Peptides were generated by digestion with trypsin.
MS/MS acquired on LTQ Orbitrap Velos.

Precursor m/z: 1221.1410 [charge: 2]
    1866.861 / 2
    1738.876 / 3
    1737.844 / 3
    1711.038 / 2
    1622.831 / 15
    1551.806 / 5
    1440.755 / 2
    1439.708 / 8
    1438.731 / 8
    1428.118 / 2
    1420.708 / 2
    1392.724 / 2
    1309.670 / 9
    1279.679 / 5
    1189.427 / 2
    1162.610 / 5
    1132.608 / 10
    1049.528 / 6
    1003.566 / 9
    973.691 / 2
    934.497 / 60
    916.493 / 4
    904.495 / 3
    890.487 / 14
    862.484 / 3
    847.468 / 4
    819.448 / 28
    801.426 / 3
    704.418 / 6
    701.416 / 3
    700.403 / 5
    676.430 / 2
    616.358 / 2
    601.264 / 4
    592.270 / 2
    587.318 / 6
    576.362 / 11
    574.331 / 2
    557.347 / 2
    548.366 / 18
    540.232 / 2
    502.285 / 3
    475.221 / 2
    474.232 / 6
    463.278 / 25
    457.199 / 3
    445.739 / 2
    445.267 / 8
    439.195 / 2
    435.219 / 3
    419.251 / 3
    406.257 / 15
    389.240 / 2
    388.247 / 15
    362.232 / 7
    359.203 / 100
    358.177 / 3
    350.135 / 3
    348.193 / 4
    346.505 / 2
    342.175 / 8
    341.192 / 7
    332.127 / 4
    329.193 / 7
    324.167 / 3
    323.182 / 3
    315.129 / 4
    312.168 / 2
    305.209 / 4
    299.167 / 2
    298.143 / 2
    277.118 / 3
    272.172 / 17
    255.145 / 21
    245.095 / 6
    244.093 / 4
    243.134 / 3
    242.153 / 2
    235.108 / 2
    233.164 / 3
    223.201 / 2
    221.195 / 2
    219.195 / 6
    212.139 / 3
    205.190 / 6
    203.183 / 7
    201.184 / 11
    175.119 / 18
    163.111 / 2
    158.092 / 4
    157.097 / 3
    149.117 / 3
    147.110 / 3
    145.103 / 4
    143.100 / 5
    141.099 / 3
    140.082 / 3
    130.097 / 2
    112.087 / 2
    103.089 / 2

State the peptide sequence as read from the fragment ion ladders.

With a charge of 2+, the precursor at m/z 1221.1410 amounts to 2440.267 Da as a neutral molecule.

y series, C-terminal residue first, counted from water plus a proton (19.018):
y1 175.119: +156.101 = R
y2 272.172: +97.053 = P
y3 359.203: +87.031 = S
y4 474.232: +115.029 = D
y5 587.318: +113.086 = L/I
y6 700.403: +113.085 = L/I
y7 847.468: +147.065 = F
y8 934.497: +87.029 = S
y9 1049.528: +115.031 = D
y10 1162.610: +113.082 = L/I
y11 1309.670: +147.060 = F
y12 1438.731: +129.061 = E
y13 1551.806: +113.075 = L/I
y14 1622.831: +71.025 = A
y15 1737.844: +115.013 = D
Subtract the last y ion from the whole peptide (MH+): 703.43 = a stretch that the mass alone does not identify

b series from the N-terminal end, starting value H+ (1.007):
b1 406.257: +405.250 = T with the terminal +304.21
b2 463.278: +57.021 = G
b3 576.362: +113.084 = L/I
b4 704.418: +128.056 = Q
b5 819.448: +115.030 = D
b6 890.487: +71.039 = A
b7 1003.566: +113.079 = L/I
b8 1132.608: +129.042 = E
b9 1279.679: +147.071 = F

Assigned peptide (itraq8)-TGLQDAIEFIDSFILDSPR, theoretical mass 2440.279 Da. The masses do not tell L from I, so that choice is not read from the ladders.

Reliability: confident
Ion assignments: y1+ = 175.12, y2+ = 272.17, y3+ = 359.20, y4+ = 474.23, y5+ = 587.32, y6+ = 700.40, y7+ = 847.47, y8+ = 934.50, y9+ = 1049.53, y10+ = 1162.61, y11+ = 1309.67, y12+ = 1438.73, y13+ = 1551.81, y14+ = 1622.83, y15+ = 1737.84, b1+ = 406.26, b2+ = 463.28, b3+ = 576.36, b4+ = 704.42, b5+ = 819.45, b6+ = 890.49, b7+ = 1003.57, b8+ = 1132.61, b9+ = 1279.68, y1-NH3+ = 158.09, y2-NH3+ = 255.15, y3-H2O+ = 341.19, y3-NH3+ = 342.18, y4-NH3+ = 457.20, y8-H2O+ = 916.49, y12-H2O+ = 1420.71, b2-H2O+ = 445.27, b5-H2O+ = 801.43, a3+ = 548.37, a4+ = 676.43, internal SF = 235.11, internal IE = 243.13, internal QD = 244.09, internal EF = 277.12, internal QDA = 315.13, internal SFI = 348.19, internal DSF = 350.14, immonium R-NH3 = 112.09